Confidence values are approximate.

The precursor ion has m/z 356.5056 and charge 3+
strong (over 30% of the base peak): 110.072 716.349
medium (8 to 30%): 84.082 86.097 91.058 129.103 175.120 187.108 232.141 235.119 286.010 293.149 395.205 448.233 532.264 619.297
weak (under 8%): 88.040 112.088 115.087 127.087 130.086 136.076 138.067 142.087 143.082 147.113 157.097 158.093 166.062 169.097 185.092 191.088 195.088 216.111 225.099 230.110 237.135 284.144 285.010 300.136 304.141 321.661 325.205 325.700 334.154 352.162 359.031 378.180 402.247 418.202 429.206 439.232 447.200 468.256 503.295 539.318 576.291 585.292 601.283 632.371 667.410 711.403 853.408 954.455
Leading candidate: DVHPSHYGR
Estimated probability: 99%
Close rivals: none close
Molecular formula: C46H66N16O14
Matched intensity: 61%
Protein's organism: Streptomyces rimosus
Measured neutral mass: 1066.495 Da
Annotated peaks:
m/z 175.12: y1
m/z 232.14: y2
m/z 395.21: y3
m/z 532.26: y4
m/z 619.30: y5
m/z 716.35: y6
m/z 853.41: y7
m/z 352.16: b3
m/z 447.20: b8(2+)
m/z 158.09: y1-NH3
m/z 378.18: y3-NH3
m/z 601.28: y5-H2O
m/z 418.20: y7-H2O(2+)
m/z 334.15: b3-H2O
m/z 88.04: a1
m/z 187.11: a2
m/z 157.10: int PS-CO
m/z 185.09: int PS
m/z 225.10: int SH
m/z 235.12: int HP
m/z 237.14: int VH
m/z 110.07: Imm-H
m/z 112.09: Imm-R-NH3
m/z 136.08: Imm-Y

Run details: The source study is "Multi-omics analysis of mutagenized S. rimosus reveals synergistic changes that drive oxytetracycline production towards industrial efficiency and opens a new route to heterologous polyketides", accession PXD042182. The material is from Streptomyces rimosus subsp. rimosus. The sample: material: cells. Digest: trypsin. Measured on Q Exactive HF. Processing: isotope clusters collapsed and converted to charge 1; other peaks left as measured.